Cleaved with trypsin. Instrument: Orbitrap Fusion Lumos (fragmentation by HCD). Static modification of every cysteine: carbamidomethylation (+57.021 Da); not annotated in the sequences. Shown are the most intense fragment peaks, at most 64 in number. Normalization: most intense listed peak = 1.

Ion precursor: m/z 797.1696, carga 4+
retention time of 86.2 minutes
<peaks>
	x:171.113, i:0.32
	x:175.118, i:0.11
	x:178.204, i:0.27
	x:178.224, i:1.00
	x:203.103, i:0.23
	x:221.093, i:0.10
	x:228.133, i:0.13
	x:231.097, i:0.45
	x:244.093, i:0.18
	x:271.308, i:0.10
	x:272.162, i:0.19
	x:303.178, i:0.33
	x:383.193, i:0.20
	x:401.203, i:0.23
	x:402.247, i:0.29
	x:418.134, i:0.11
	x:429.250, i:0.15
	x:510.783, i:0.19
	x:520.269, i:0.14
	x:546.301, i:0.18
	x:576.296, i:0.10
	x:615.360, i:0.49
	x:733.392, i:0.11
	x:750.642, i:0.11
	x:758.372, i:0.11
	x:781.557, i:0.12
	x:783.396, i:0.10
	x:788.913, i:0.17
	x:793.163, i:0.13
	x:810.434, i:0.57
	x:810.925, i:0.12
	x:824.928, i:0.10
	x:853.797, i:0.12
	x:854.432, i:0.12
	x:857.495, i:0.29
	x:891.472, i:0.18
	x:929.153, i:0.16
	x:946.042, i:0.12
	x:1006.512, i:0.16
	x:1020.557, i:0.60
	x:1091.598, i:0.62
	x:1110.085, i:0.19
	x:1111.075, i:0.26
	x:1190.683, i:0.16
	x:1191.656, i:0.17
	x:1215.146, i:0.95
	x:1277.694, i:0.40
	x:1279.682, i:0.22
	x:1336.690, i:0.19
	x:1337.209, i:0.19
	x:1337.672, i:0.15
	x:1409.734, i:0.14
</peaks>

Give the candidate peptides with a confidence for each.
AVTELNEPLSNEDRNLLSVAYK[GG]NVVGAR, probability 99%

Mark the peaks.
y21++ = 1215.146, y9 = 1091.598, y8 = 1020.557, y21+++ = 810.434, y6 = 615.360, int. TE = 231.097, y11 = 1277.694, y3 = 303.178, b2 = 171.113, y4 = 402.247, y7 = 857.495, int. TE-CO = 203.103, b4 = 401.203, y22++ = 1279.682, b4-H2O = 383.193, b3 = 272.162, y8++ = 510.783, y19++ = 1110.085, y23++ = 1336.690, y9++ = 546.301, int. NE = 244.093, y23+++ = 891.472, y24+++ = 929.153, y7++ = 429.250, int. LN = 228.133, b8 = 854.432, y1 = 175.118

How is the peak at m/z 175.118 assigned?
The identity of the m/z 175.118 peak is y1: the last residue (R), charge 1+.

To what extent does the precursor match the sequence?
That is an error of +0.5 ppm, since the calculated m/z is 797.1692.

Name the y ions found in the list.
y1, y3, y4, y6, y7, y8, y9, y11, y19, y21, y22, y23 and y24.

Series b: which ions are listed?
b2, b3, b4 and b8.